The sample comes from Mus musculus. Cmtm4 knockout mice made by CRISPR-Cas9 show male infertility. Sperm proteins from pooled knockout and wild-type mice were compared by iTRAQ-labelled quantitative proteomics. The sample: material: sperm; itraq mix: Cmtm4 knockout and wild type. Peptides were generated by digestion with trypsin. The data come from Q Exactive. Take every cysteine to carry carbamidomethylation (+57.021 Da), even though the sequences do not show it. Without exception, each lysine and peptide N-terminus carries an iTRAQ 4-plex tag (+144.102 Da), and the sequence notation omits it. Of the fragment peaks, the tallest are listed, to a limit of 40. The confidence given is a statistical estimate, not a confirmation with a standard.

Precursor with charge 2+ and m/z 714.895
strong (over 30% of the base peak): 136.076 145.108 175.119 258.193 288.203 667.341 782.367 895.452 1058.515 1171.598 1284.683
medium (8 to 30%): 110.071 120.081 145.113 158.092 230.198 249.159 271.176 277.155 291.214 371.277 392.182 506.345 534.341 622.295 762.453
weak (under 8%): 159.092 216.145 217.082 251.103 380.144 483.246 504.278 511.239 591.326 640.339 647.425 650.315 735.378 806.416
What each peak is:
* 175.119 = y1+
* 288.203 = y2+
* 504.278 = y4+
* 667.341 = y5+
* 782.367 = y6+
* 895.452 = y7+
* 1058.515 = y8+
* 1171.598 = y9+
* 258.193 = b1+
* 371.277 = b2+
* 534.341 = b3+
* 647.425 = b4+
* 762.453 = b5+
* 158.092 = y1-NH3+
* 271.176 = y2-NH3+
* 650.315 = y5-NH3+
* 230.198 = a1+
* 506.345 = a3+
* 217.082 = int(SE)
* 249.159 = int(LY-CO)
* 251.103 = int(YS)
* 277.155 = int(LY)
* 380.144 = int(YSE)
* 392.182 = int(YLD)
* 136.076 = imm Y
* 145.108 = cleaved tag
Rank 1: ILYLDYSEIR (very strong)
Mods: only the fixed ones
Chemical formula: C64[13C]3H105N14[15N]O19
Calculated mass: 1427.7782 Da
Share of listed intensity explained: 81%
Bond coverage: 8 of 9
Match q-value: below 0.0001
Source protein: Extended synaptotagmin-1 (Esyt1, Q3U7R1)
Position in protein: 585-594
Taxon: Mus musculus
Neutral mass: 1427.775 Da